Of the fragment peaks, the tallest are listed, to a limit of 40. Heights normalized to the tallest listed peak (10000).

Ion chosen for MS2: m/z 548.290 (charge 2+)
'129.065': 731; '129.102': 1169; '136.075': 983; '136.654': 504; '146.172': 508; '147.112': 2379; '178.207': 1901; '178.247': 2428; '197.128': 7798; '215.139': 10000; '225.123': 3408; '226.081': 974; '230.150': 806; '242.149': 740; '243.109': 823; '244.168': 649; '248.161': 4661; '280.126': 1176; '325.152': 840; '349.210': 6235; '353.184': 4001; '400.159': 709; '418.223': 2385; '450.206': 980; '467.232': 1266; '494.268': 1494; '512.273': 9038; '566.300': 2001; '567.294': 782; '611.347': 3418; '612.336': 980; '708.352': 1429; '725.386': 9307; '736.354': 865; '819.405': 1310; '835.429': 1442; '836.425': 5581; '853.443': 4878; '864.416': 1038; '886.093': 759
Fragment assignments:
147.112: y1
248.161: y2
349.210: y3
512.273: y4
611.347: y5
725.386: y6
853.443: y7
129.102: y1-H2O
230.150: y2-H2O
494.268: y4-H2O
708.352: y6-NH3
835.429: y7-H2O
836.425: y7-NH3
418.223: y7-H2O^2
225.123: b2-H2O
353.184: b3-H2O
467.232: b4-H2O
566.300: b5-H2O
215.139: a2
242.149: int. LQ
243.109: int. QN
136.075: imm Y
Call: ELQNVYTTK [99%]
PTMs: none
Molecular formula: C48H78N12O17
Calculated mass: 1094.5608 Da
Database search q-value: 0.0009
From protein: Uncharacterized protein (I4F81_005570, A0ACC3BYQ3)
Residues: 88-96
Observed mass: 1094.565 Da

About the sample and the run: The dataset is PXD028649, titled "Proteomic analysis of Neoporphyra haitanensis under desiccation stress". The sample was taken from Pyropia haitanensis. Sample conditions: material: thalli; treatment: hydrated (control). Protease: trypsin. Fragmentation was carried out by HCD, with Orbitrap Fusion Lumos as the instrument.